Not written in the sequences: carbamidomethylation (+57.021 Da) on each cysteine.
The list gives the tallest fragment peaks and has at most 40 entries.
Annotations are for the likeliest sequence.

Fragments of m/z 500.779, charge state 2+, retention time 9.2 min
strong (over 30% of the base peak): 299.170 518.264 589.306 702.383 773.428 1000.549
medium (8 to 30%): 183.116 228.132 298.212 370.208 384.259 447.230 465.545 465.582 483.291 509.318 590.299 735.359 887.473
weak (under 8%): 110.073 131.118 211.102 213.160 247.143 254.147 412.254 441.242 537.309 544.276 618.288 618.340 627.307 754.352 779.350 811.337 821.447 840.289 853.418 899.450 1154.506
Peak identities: y4 = 447.230, y5 +A = 518.264, y6 +A = 589.306, y7 +L = 702.383, y8 +A = 773.428, y9 +N = 887.473, b2 +LN = 228.132, b3 +A = 299.170, b4 +L = 412.254, b5 +A = 483.291, b6-NH3 = 537.309, a4 = 384.259, p = 1000.549, int. NALA = 370.208
Suggested sequence: LNALAAGTNR
Chance of being right: 0.99
PTMs: none; Formula: C41H73N15O14; Intensity explained: 78%; Order not shown by the fragments: G7-R10

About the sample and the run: Proteolysis: trypsin. Measurements were performed with TripleTOF 6600+ as the instrument.